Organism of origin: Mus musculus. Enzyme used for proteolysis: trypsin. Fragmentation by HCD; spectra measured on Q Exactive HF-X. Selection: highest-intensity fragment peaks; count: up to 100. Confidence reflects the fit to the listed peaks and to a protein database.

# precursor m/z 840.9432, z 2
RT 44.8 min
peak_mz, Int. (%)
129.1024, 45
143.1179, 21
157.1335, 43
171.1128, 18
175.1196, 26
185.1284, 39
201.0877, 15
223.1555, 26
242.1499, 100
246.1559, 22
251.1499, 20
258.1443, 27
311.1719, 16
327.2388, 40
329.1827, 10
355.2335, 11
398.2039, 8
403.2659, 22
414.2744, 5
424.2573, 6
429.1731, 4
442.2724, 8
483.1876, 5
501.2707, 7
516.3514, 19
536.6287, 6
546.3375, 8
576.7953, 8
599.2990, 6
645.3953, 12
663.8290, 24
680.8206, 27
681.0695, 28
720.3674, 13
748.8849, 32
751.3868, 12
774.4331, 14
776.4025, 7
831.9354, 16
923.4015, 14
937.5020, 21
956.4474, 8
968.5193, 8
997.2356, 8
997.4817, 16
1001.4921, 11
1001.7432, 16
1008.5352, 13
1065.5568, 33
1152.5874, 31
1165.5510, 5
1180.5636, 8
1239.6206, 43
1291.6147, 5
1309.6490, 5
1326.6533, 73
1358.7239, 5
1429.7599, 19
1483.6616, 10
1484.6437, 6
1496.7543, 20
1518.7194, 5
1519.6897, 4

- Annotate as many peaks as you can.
  403.2659 -> y3 +KQK | 516.3514 -> y4 +L | 645.3953 -> y5 +E | 774.4331 -> y6 +E | 937.5020 -> y7 +Y | 1008.5352 -> y8 +A | 1065.5568 -> y9 +G | 1152.5874 -> y10 +S | 576.7953 -> y10^2+ | 1239.6206 -> y11 +S | 1326.6533 -> y12 +S | 663.8290 -> y12^2+ | 720.3674 -> y13^2+ +L | 1496.7543 -> y14 +G | 748.8849 -> y14^2+ | 185.1284 -> b2 +AL | 242.1499 -> b3 +G | 355.2335 -> b4 +L | 1165.5510 -> b12 | 129.1024 -> y1-H2O | 258.1443 -> y2-NH3 | 424.2573 -> b5-H2O | 157.1335 -> a2 | 327.2388 -> a4 | 831.9354 -> parent-H2O^2+ | 143.1179 -> int. LG-CO | 171.1128 -> int. LG

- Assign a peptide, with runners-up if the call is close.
  ALGLSSSGAYEELKQK
Chance of being right: 0.99

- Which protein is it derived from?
  Protein TASOR (Tasor, Q69ZR9), residues 789 to 804.